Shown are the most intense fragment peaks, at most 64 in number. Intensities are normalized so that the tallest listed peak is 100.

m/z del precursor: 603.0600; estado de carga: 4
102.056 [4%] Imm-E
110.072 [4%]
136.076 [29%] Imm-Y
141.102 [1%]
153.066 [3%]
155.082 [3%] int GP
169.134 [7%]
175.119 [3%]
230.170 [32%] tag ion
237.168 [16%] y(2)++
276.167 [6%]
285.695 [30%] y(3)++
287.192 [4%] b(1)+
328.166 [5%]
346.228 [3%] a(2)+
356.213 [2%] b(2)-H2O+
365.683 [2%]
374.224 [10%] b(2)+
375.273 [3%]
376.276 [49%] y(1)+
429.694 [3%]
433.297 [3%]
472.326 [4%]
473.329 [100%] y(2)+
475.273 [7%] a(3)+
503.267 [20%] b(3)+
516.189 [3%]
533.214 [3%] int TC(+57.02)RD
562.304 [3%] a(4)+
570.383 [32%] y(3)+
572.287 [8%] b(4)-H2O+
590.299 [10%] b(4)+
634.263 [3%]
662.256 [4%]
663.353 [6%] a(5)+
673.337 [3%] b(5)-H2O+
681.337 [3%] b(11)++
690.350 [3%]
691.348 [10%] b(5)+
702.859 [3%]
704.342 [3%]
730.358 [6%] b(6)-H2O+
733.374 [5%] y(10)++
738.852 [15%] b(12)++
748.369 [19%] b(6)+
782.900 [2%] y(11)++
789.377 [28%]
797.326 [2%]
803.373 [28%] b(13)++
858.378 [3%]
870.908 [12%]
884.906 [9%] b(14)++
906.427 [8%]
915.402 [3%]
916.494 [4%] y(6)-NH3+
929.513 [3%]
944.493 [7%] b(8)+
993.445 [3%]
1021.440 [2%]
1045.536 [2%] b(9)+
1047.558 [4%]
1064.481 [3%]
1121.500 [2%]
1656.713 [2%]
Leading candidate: (+229.16)-GSESTGPVTC(+57.02)RDEYAPPK(+229.16), very high, 99%
Mods: a TMT 6/10/11-plex tag on the N-terminus, carbamidomethylation on C10 and a TMT 6/10/11-plex tag on K18
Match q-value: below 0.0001
Source protein: Titin (Ttn, A2ASS6)
Protein positions: 30817-30834
Species: Mus musculus

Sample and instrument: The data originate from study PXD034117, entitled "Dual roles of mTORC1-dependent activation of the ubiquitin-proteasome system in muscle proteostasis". organism=Mus musculus. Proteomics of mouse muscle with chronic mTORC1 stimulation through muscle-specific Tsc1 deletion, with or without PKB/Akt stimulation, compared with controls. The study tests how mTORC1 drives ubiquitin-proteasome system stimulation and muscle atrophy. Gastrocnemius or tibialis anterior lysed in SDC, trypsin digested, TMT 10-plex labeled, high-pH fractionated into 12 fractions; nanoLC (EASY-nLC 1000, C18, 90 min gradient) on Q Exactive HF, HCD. Recorded for this sample: material: skeletal muscle. The digest was prepared with trypsin. Acquisition instrument: Q Exactive HF.